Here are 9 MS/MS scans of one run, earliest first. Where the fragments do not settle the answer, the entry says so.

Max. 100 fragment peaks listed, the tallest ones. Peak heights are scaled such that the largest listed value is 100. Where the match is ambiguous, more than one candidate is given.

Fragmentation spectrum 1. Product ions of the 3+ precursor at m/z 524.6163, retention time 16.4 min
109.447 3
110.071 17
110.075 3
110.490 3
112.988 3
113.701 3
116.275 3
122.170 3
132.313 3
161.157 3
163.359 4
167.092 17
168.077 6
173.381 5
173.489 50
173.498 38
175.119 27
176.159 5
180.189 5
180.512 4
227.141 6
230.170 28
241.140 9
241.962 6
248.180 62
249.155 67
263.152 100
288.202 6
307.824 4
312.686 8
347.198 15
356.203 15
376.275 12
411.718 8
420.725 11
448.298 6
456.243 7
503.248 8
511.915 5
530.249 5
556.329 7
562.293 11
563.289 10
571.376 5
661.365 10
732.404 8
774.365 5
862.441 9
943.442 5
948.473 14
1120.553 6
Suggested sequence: [TMT6plex]-TH[Carbamidomethyl]VSEAVAQSTR
Conf.: 0.75
Peak assignments: 263.15 b2++, 230.17 whole tag, 175.12 y1, 110.07 imm H, 356.20 b4++, 347.20 b4-H2O++, 948.47 y9, 420.73 b5++, 562.29 y5, 661.37 y6, 732.40 y7, 312.69 b3++, 411.72 b5-H2O++, 456.24 b6++

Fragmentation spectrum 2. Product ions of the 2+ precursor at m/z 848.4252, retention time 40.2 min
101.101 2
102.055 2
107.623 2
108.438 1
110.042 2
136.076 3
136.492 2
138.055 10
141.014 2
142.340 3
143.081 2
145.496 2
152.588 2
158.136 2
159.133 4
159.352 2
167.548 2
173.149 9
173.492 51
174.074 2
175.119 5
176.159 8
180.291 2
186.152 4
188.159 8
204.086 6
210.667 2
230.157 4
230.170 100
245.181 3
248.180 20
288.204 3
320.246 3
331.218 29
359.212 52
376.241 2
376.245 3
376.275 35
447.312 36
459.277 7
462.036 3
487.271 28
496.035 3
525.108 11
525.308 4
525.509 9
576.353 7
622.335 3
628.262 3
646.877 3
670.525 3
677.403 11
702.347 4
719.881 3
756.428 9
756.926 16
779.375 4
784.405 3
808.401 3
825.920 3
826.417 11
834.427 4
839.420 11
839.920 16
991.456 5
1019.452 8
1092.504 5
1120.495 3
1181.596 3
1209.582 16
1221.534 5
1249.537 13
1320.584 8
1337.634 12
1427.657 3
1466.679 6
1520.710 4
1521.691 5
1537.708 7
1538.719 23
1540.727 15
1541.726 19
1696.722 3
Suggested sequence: [TMT6plex]-EQYEEE[Dehydrated]TEAK[TMT6plex]
Conf.: 0.45
Other contenders: [TMT6plex]-EQYEE[Dehydrated]ETEAK[TMT6plex], 0.40
Same sequence; the site is what is uncertain.
Peak assignments (first sequence): 230.17 whole tag, 359.21 b1, 447.31 y2, 376.28 y1, 331.22 a1, 487.27 b2, 839.92 prec-NH3++, 1209.58 y8, 1249.54 b8, 1337.63 y9, 677.40 y4, 839.42 prec-H2O++, 1320.58 b9, 1019.45 b6, 459.28 a2, 576.35 y3, 991.46 a6, 1092.50 a7, 779.38 b4, 136.08 imm Y, 1120.50 b7, 622.34 a3, 102.06 imm E

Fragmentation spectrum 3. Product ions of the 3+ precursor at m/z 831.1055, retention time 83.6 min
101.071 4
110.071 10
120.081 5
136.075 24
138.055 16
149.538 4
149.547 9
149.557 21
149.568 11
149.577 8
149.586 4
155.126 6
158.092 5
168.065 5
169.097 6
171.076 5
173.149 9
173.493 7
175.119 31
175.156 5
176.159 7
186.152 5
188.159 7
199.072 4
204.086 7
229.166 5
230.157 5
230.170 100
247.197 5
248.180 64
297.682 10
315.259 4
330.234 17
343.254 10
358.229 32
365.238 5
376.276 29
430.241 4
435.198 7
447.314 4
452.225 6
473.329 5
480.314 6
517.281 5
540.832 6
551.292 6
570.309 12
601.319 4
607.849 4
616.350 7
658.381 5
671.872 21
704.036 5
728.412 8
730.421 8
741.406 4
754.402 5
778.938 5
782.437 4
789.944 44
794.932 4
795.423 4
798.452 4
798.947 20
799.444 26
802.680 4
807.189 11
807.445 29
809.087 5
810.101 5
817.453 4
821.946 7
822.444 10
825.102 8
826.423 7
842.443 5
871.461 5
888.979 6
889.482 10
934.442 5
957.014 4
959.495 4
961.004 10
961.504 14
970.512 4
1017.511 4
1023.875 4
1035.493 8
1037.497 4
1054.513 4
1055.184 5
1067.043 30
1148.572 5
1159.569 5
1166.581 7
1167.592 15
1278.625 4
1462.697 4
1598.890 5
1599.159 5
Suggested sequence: [TMT6plex]-QPDK[TMT6plex]TGGAEITGYYVNYR with an M+1 precursor
Conf.: 0.99
Peak assignments: 230.17 whole tag, 358.23 b1, 175.12 y1, 1067.04 y17++, 807.45 b12++, 136.08 imm Y, 671.87 b9++, 330.23 a1, 961.50 b14-H2O++, 570.31 b3, 961.00 y15++, 889.48 b13++ 13C, 1035.49 y8, 825.10 prec-NH3+++, 728.41 b10++, 435.20 y3-NH3, 452.23 y3, 551.29 y4, 888.98 b13++, 158.09 y1-NH3, 778.94 b11++, 934.44 y7, 1148.57 y9, 970.51 b14++, 101.07 imm Q, 1462.70 y13

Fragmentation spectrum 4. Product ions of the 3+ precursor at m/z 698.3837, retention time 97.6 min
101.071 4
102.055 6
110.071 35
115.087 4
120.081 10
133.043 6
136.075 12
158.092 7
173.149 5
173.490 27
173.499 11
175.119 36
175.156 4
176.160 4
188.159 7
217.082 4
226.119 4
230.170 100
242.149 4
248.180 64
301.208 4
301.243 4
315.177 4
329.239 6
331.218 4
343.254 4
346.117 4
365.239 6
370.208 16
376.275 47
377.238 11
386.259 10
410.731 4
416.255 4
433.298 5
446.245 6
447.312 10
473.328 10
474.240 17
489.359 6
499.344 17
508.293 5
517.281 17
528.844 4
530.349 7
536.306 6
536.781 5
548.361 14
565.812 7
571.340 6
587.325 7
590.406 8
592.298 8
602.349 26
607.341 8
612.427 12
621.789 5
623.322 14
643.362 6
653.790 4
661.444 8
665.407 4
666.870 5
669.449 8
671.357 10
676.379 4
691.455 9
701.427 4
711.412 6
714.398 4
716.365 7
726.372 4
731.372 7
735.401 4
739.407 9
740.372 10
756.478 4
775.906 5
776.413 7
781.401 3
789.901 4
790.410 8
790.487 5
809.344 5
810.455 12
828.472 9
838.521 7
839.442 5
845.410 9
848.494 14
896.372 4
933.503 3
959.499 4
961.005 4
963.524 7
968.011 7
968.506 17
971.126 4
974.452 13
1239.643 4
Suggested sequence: [TMT6plex]-EDK[TMT6plex]PSDDFSVVLQR
Conf.: 0.99
Peak assignments: 230.17 whole tag, 175.12 y1, 474.24 b2, 623.32 b7++, 848.49 y7, 810.46 y12++, 740.37 b9++, 120.08 imm F, 158.09 y1-NH3, 565.81 b6++, 731.37 b9-H2O++, 963.52 y8, 446.25 a2, 102.06 imm E, 508.29 b5++, 839.44 b11++, 331.22 a1, 701.43 y6, 789.90 b10++, 101.07 imm Q, 416.26 y3, 781.40 b10-NH3++

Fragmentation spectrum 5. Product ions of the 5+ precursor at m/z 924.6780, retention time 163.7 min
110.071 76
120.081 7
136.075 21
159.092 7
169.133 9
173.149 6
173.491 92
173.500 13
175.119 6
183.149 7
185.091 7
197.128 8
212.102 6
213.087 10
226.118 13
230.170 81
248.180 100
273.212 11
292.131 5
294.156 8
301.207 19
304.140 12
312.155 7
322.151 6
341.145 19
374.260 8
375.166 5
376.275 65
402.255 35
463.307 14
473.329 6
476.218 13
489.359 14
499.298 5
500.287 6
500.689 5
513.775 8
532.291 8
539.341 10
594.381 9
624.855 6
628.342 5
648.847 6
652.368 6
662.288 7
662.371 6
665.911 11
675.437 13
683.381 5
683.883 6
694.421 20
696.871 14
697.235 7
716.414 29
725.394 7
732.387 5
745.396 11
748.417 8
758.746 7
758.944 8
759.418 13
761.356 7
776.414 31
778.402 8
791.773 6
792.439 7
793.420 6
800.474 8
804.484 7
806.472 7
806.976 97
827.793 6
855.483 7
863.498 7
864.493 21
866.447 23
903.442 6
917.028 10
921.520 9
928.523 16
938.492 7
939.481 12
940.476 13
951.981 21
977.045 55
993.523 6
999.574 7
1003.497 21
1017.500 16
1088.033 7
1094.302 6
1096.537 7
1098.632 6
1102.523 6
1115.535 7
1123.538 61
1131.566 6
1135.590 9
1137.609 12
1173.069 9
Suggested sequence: [TMT6plex]-ATPYNYPVPLRDDGNMPDVPSHPQDPQGPSLEWLK[TMT6plex]NL with an M+3 precursor
Conf.: 0.80
Other contenders: [TMT6plex]-ATPYNYPVPLRDDGNMPDVPSHPQDPQGPSLEWLK[TMT6plex]N[Deamidated]L with an M+2 precursor, 0.05
A deamidated peptide is hard to tell from a heavier isotope of the unmodified one.
Peak assignments (first sequence): 230.17 whole tag, 110.07 imm H, 1123.54 b18++, 402.26 b2, 776.41 b5, 866.45 b13++, 136.08 imm Y, 951.98 b15++, 301.21 b1, 341.15 int. PQD, 1017.50 b16++, 940.48 b6 13C, 304.14 int. PSH-H2O, 939.48 b6, 273.21 a1, 1173.07 b19++, 1135.59 b8, 374.26 a2, 748.42 a5, 662.29 int. PSHPQD, 312.16 int. PDV, 159.09 imm W, 662.37 b4, 322.15 int. PSH, 375.17 int. PYN

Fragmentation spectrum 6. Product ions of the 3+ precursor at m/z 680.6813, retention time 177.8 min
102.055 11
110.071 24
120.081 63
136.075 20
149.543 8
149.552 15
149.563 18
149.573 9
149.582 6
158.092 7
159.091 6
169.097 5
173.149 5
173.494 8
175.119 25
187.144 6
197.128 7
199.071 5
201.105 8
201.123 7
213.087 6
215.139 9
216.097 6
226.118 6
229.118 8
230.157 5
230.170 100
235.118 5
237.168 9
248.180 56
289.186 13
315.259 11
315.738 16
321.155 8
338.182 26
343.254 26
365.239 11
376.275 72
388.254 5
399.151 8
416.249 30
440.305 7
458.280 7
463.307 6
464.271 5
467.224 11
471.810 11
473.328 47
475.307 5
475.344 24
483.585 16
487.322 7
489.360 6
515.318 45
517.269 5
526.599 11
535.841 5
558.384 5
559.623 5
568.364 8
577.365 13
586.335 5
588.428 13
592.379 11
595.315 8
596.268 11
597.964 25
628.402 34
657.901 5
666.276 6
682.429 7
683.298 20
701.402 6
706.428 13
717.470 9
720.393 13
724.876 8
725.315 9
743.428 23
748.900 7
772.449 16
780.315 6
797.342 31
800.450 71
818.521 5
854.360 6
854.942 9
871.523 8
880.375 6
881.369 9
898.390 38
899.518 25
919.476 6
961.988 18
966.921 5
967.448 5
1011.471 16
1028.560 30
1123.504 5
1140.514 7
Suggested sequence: [TMT6plex]-WVLN[Deamidated]GVELTNSEEYR with an M+1 precursor
Conf.: 0.90
Peak assignments: 230.17 whole tag, 800.45 b5, 515.32 b2, 898.39 y7, 628.40 b3, 797.34 y6, 416.25 b1, 1028.56 b7, 338.18 y2, 899.52 b6, 175.12 y1, 743.43 b4, 136.08 imm Y, 683.30 y5, 1011.47 y8, 467.22 y3, 102.06 imm E, 596.27 y4, 881.37 y7-NH3, 321.16 y2-NH3, 871.52 a6, 487.32 a2, 1140.51 y9, 158.09 y1-NH3, 780.32 y6-NH3, 159.09 imm W, 666.28 y5-NH3, 880.38 y7-H2O, 388.25 a1

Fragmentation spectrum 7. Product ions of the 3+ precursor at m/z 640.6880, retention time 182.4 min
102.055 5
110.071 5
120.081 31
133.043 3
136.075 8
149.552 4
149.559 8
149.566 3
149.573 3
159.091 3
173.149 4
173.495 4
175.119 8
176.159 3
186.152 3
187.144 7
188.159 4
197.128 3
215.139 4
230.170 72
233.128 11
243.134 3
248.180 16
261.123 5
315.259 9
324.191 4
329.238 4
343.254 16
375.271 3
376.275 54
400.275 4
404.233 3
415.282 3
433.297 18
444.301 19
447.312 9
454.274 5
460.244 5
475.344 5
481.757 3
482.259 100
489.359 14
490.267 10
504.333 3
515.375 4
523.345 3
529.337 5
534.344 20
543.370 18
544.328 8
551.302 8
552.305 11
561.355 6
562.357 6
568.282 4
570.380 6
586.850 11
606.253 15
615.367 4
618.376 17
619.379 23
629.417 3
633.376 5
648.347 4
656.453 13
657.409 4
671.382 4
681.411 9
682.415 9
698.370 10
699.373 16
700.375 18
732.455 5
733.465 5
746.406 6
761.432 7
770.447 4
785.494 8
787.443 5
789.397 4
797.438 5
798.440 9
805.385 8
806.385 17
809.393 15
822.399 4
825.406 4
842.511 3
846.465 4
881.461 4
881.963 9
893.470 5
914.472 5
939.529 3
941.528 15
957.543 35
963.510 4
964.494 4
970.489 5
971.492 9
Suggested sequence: unidentified

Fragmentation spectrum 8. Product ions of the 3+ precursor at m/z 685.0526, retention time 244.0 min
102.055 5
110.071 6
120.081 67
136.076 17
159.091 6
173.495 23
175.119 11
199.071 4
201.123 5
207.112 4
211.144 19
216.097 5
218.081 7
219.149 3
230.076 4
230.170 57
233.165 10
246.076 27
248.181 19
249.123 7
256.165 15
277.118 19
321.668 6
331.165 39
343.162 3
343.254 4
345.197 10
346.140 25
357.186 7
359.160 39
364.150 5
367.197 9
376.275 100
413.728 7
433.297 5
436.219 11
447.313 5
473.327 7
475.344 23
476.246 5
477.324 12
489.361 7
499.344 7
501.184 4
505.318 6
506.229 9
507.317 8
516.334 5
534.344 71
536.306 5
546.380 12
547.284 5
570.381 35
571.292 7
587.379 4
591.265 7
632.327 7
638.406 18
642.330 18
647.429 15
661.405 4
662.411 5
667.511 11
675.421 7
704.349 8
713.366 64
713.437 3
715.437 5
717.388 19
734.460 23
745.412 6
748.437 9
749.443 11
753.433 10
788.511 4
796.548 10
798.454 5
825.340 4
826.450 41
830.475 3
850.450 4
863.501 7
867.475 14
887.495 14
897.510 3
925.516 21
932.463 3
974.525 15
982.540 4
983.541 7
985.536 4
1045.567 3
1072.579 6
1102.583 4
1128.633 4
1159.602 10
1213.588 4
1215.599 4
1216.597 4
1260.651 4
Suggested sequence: [TMT6plex]-DPEAAIVFINDYVK[TMT6plex] with an M+1 precursor
Conf.: 0.99
Peak assignments: 376.28 y1, 120.08 imm F, 713.37 b5, 230.17 whole tag, 826.45 b6, 475.34 y2, 925.52 b7, 642.33 b4, 638.41 y3, 136.08 imm Y, 256.17 int. AAI, 867.48 y5, 345.20 b1, 753.43 y4, 571.29 b3, 1072.58 b8, 798.45 a6, 102.06 imm E, 850.45 y5-NH3, 343.16 int. IND

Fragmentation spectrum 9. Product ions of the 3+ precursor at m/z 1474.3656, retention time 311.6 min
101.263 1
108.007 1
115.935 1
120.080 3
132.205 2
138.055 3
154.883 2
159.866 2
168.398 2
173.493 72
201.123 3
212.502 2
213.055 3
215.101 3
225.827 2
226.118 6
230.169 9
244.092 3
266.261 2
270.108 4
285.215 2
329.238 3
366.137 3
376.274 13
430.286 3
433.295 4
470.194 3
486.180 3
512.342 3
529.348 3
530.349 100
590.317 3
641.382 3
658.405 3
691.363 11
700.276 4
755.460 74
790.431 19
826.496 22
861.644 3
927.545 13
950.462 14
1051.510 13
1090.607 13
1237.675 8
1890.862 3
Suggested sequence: [TMT6plex]-VTC[Carbamidomethyl]TVC[Carbamidomethyl]TPDGSEVDVDVVENEDGTFDIFYTAPQPGK[TMT6plex] with an M+1 precursor
Conf.: 0.75
Other contenders: [TMT6plex]-VTC[Carbamidomethyl]TVC[Carbamidomethyl]TPDGSEVDVDVVEN[Deamidated]EDGTFDIFYTAPQPGK[TMT6plex], 0.15
A deamidated peptide is hard to tell from a heavier isotope of the unmodified one.
Peak assignments (first sequence): 530.35 y3, 755.46 y5, 826.50 y6, 790.43 b5, 950.46 b6, 376.27 y1, 927.55 y7, 1090.61 y8, 1051.51 b7, 691.36 b4, 230.17 whole tag, 1237.68 y9, 226.12 int. PQ, 433.30 y2, 270.11 int. PDG, 329.24 b1, 244.09 int. EN, 486.18 int. PDGSE, 658.41 y4, 512.34 y3-H2O, 641.38 y4-NH3, 590.32 b3, 430.29 b2, 201.12 int. TV, 215.10 int. VD, 120.08 imm F

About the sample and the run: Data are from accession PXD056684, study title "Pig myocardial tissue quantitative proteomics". The sample material stems from Sus scrofa domesticus. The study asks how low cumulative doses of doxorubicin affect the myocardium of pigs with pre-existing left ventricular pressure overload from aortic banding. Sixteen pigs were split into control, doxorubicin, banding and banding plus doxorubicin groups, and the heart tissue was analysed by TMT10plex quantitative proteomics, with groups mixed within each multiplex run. Recorded for this sample: strain: Large White; material: myocardial tissue. The protease used was trypsin. Peptides were fragmented with HCD and the spectra were recorded on Orbitrap Fusion.